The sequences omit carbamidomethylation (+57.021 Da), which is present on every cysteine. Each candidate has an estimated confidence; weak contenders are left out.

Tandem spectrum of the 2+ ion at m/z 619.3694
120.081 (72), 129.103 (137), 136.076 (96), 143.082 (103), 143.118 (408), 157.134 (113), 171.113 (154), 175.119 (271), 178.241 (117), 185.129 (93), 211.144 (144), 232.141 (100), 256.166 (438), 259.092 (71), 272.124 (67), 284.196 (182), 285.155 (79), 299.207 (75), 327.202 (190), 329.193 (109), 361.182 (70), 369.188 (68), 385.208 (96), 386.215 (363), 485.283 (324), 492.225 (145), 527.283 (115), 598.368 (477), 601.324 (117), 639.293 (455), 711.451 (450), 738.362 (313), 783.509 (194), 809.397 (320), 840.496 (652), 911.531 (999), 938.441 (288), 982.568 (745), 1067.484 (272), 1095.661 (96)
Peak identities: {"911.531": "y9", "982.568": "y10", "840.496": "y8", "598.368": "y6", "711.451": "y7", "256.166": "b3", "386.215": "y4", "485.283": "y5", "175.119": "y1", "327.202": "b4", "527.283": "b6", "157.134": "internal AL-CO", "329.193": "y3", "143.082": "b2", "1095.661": "y11", "385.208": "internal LAAE", "185.129": "internal AL", "299.207": "a4", "369.188": "y4-NH3", "272.124": "internal AAE"}
Candidate peptides: {"AALAAEILVGGPR": "99%"}
Calculated mass: 1236.7190 Da; Share of listed intensity explained: 61%; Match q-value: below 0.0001; Order taken from the database: G11-P12

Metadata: Biological source: Moorella thermoacetica ATCC 39073. Sample details: strain: ATCC 39073. Digestion was done with trypsin. Fragmentation by HCD; spectra measured on Orbitrap Fusion Lumos.